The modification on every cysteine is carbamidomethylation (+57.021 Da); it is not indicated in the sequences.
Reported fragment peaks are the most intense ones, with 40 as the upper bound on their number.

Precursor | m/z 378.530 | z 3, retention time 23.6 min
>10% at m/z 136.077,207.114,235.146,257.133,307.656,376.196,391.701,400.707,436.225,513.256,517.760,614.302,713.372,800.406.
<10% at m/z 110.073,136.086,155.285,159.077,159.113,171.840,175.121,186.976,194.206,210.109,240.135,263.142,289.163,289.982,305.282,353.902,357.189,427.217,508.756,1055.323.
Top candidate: VYASVTHSNR
Estimated confidence: confident, 99%
Competing matches: nothing close
Modified residues: none; Matched intensity: 87%; Cleavages seen: 9 of 9; Observed mass: 1132.568 Da; Order not fixed by the main ion series: none
Ions assigned: y_1 at 175.12, y_2 at 289.16, y_3 at 376.20, y_4 at 513.26, y_4++ at 257.13, y_5 at 614.30, y_5++ at 307.66, y_6 at 713.37, y_6++ at 357.19, y_7 at 800.41, y_7++ at 400.71, y_8++ at 436.23, y_9++ at 517.76, b_2 at 263.14, y_7-H2O++ at 391.70, y_8-H2O++ at 427.22, y_9-H2O++ at 508.76, a_2 at 235.15, internal AS at 159.08, imm. H at 110.07, imm. Y at 136.08

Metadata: The sample comes from Homo sapiens. Peptide fragmentation: HCD.